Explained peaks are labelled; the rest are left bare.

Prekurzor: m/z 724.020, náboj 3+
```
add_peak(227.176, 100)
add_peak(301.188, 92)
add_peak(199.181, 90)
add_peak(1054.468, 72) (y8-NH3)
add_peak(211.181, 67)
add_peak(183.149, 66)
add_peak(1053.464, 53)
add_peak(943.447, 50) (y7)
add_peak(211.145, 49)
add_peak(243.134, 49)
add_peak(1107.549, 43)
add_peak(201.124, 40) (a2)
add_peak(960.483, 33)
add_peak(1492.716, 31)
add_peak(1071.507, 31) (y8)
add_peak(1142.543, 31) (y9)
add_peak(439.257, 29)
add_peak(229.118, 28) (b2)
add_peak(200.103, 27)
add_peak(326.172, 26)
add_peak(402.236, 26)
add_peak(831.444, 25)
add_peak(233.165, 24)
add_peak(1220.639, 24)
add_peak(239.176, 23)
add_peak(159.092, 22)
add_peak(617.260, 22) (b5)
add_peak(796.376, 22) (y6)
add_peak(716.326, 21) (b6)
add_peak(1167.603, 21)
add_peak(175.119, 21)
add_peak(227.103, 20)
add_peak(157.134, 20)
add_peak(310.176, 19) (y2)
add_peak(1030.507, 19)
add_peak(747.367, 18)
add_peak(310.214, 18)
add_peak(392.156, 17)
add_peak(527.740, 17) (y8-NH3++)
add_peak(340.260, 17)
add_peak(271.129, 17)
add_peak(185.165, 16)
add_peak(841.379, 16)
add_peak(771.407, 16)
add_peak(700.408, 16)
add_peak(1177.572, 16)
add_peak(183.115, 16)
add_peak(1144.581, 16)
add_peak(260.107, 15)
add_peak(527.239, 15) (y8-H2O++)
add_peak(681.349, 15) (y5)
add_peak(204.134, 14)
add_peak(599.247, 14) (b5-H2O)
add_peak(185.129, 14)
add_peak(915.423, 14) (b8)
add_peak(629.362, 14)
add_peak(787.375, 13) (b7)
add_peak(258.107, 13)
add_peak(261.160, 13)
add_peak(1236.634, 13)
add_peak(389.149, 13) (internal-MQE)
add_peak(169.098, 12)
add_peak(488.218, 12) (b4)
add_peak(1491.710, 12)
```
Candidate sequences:
#1 EVMQEVAQLAQFDEELYK | almost certain
Molecular formula: C96H148N22O33S; Calculated monoisotopic mass: 2169.0300 Da; Matched intensity: 25%; Bonds covered: 12 of 17; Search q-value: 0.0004; Precursor neutral mass: 2169.038 Da; Stretches of unproven order: E1-V2, M3-Q4, E14-L16, Y17-K18

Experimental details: Organism of origin: Bombyx mori. Conditions of this sample: material: whole animal; time: pupa, day 3 post-pupation; stage: pupa. Proteolysis was carried out with trypsin. Mass spectrometer: Orbitrap Exploris 480. Fragmentation method: HCD.